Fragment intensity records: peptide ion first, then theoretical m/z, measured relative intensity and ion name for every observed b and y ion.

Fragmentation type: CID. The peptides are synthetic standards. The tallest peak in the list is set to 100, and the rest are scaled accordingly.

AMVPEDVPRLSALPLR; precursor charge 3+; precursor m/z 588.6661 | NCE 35
175.119,2% (y1)
203.085,5% (b2)
288.203,1% (y2)
302.153,7% (b3)
328.708,1% (y6^2)
385.250,1% (y7^2)
385.256,1% (y3)
399.206,1% (b4)
498.253,1% (b9^2)
498.340,1% (y4)
511.827,2% (y9^2)
528.249,1% (b5)
554.795,1% (b10^2)
561.361,2% (y10^2)
569.377,1% (y5)
598.311,1% (b11^2)
618.875,1% (y11^2)
633.829,1% (b12^2)
643.276,1% (b6)
656.409,1% (y6)
683.396,1% (y12^2)
690.371,1% (b13^2)
731.922,100% (y13^2)
738.898,1% (b14^2)
742.344,1% (b7)
781.457,17% (y14^2)
795.440,1% (b15^2)
839.397,1% (b8)
846.977,1% (y15^2)

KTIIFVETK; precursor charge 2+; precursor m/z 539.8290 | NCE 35
230.150,13% (b2)
248.160,46% (y2)
302.197,1% (b5^2)
312.174,1% (y5^2)
343.234,4% (b3)
368.716,1% (y6^2)
377.203,6% (y3)
416.252,1% (b7^2)
425.258,2% (y7^2)
456.318,8% (b4)
466.776,1% (b8^2)
476.271,10% (y4)
603.386,5% (b5)
623.340,36% (y5)
702.455,6% (b6)
736.424,36% (y6)
831.497,52% (b7)
849.508,56% (y7)
932.545,22% (b8)
950.556,100% (y8)

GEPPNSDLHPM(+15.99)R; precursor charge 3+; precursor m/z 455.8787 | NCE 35
175.119,6% (y1)
187.071,100% (b2)
210.107,1% (y3^2)
284.124,8% (b3)
322.154,4% (y2)
335.179,63% (y5^2)
381.177,5% (b4)
392.692,8% (y6^2)
419.207,7% (y3)
436.208,10% (y7^2)
474.215,2% (b9^2)
493.230,4% (y8^2)
495.220,1% (b5)
522.741,1% (b10^2)
541.756,84% (y9^2)
556.266,1% (y4)
582.252,59% (b6)
596.259,1% (b11^2)
654.804,1% (y11^2)
669.350,1% (y5)
697.279,5% (b7)
784.377,1% (y6)
810.363,1% (b8)

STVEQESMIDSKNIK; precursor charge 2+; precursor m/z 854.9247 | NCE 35
260.197,6% (y2)
288.155,9% (b3)
374.240,8% (y3)
409.243,8% (y7^2)
417.198,9% (b4)
474.763,9% (y8^2)
502.335,20% (y4)
518.279,37% (y9^2)
545.257,17% (b5)
589.367,43% (y5)
646.829,16% (y11^2)
668.308,19% (b12^2)
674.299,20% (b6)
704.394,38% (y6)
711.351,37% (y12^2)
725.330,52% (b13^2)
760.885,25% (y13^2)
761.331,29% (b7)
781.872,49% (b14^2)
811.409,100% (y14^2)
817.478,31% (y7)
892.372,8% (b8)
948.518,23% (y8)
1005.456,14% (b9)
1035.550,36% (y9)
1120.483,5% (b10)
1164.593,29% (y10)
1207.515,5% (b11)
1292.651,12% (y11)
1335.610,1% (b12)
1421.694,11% (y12)
1449.653,12% (b13)
1520.762,1% (y13)
1562.737,26% (b14)

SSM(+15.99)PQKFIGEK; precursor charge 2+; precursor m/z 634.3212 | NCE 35
276.155,2% (y2)
297.168,1% (y5^2)
322.107,4% (b3)
333.177,21% (y3)
338.160,1% (b6^2)
361.216,1% (y6^2)
411.694,1% (b7^2)
419.159,1% (b4)
425.245,1% (y7^2)
446.261,11% (y4)
468.236,1% (b8^2)
473.771,36% (y8^2)
547.218,50% (b5)
547.289,50% (y9^2)
561.268,1% (b10^2)
590.805,7% (y10^2)
593.329,54% (y5)
675.313,1% (b6)
721.424,13% (y6)
822.381,5% (b7)
849.483,3% (y7)
935.466,14% (b8)
946.536,100% (y8)
992.487,3% (b9)
1093.571,1% (y9)
1121.530,9% (b10)
1180.603,1% (y10)

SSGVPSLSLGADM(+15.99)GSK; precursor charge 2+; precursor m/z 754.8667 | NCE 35
232.093,2% (b3)
291.166,1% (y3)
331.161,15% (b4)
397.689,1% (y8^2)
428.214,1% (b5)
438.202,3% (y4)
515.246,1% (b6)
541.263,1% (y11^2)
553.229,3% (y5)
589.790,91% (y12^2)
624.266,3% (y6)
628.330,6% (b7)
639.324,2% (y13^2)
667.835,6% (y14^2)
681.287,14% (y7)
711.351,1% (y15^2)
715.362,2% (b8)
794.371,7% (y8)
828.446,6% (b9)
881.403,17% (y9)
885.468,2% (b10)
956.505,1% (b11)
994.487,3% (y10)
1071.532,3% (b12)
1081.519,2% (y11)
1178.572,100% (y12)
1218.567,1% (b13)
1275.589,1% (b14)
1334.662,1% (y14)
1362.621,1% (b15)

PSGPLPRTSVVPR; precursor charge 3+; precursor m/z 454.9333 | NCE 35
175.119,1% (y1)
185.092,7% (b2)
186.124,1% (y3^2)
242.114,2% (b3)
272.172,1% (y2)
279.174,1% (y5^2)
329.698,1% (y6^2)
339.166,1% (b4)
353.206,1% (b7^2)
371.240,1% (y3)
403.730,1% (b8^2)
407.748,1% (y7^2)
470.309,1% (y4)
496.780,1% (b10^2)
512.817,2% (y9^2)
546.314,1% (b11^2)
549.303,1% (b6)
557.341,1% (y5)
561.343,21% (y10^2)
589.854,100% (y11^2)
594.840,1% (b12^2)
633.370,95% (y12^2)
658.388,1% (y6)
705.404,1% (b7)
806.452,1% (b8)
814.489,1% (y7)
893.484,1% (b9)
992.552,1% (b10)
1091.621,1% (b11)

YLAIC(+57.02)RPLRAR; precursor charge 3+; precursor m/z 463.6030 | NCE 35
175.119,1% (y1)
246.156,1% (y2)
258.174,1% (y4^2)
277.155,9% (b2)
306.701,2% (y5^2)
348.192,3% (b3)
384.751,1% (y6^2)
389.207,1% (b6^2)
402.257,1% (y3)
464.767,1% (y7^2)
494.276,1% (b8^2)
521.309,12% (y8^2)
556.827,100% (y9^2)
572.326,1% (b9^2)
607.845,1% (b10^2)
612.394,1% (y5)
613.369,21% (y10^2)
768.495,1% (y6)
777.408,1% (b6)
928.526,1% (y7)

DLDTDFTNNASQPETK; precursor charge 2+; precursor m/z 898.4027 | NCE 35
344.145,1% (b3)
377.203,1% (y3)
437.717,1% (y8^2)
445.193,3% (b4)
474.256,100% (y4)
545.262,1% (y10^2)
560.220,3% (b5)
602.314,6% (y5)
676.310,1% (y12^2)
689.346,19% (y6)
707.288,8% (b6)
760.384,8% (y7)
808.336,7% (b7)
840.889,2% (y15^2)
874.427,7% (y8)
922.379,4% (b8)
988.469,10% (y9)
1036.422,4% (b9)
1089.517,16% (y10)
1107.459,14% (b10)
1194.491,5% (b11)
1236.585,7% (y11)
1322.550,62% (b12)
1351.612,3% (y12)
1452.660,1% (y13)
1548.645,2% (b14)
1567.687,1% (y14)
1649.693,2% (b15)